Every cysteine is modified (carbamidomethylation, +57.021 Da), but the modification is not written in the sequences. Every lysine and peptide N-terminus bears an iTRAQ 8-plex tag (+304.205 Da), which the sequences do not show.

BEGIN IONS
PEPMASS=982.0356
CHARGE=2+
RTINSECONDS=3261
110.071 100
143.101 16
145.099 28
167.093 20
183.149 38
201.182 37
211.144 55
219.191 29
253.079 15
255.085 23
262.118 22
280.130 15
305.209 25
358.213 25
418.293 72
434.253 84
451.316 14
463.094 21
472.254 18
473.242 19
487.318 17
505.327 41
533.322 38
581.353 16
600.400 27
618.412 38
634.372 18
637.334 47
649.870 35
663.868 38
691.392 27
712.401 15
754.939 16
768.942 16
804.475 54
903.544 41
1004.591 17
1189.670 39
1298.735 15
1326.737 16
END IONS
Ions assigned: 280.130: y2 +NF | 637.334: y5 +PLF | 434.253: b1 +E | 533.322: b2 +V | 634.372: b3 +T | 691.392: b4 +G | 804.475: b5 +L | 903.544: b6 +V | 1004.591: b7 +T | 1189.670: b9 +QG | 1326.737: b10 +H | 663.868: b10++ | 712.401: b11++ +P | 768.942: b12++ +L | 262.118: y2-H2O | 505.327: a2 | 1298.735: a10 | 183.149: int(PL-CO) | 211.144: int(PL) | 358.213: int(PLF) | 472.254: int(PLFN) | 110.071: immonium H
Proposed peptide: EVTGLVTQGHPLFNF
P(correct): 0.99
Alternatives: -
Precursor error: +2.5 ppm | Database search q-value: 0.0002 | Organism: Penaeus vannamei | Neutral mass: 1962.057 Da | Cleavage: one end was not made by the enzyme | Residues whose order the peaks leave open: Q8-G9, N14-F15

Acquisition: Derived from Penaeus vannamei. Recorded for this sample: material: hepatopancreas; treatment: white spot syndrome virus infection; time: 12 h post infection. The protein sample was treated with trypsin for digestion. The measurements were made on Q Exactive HF.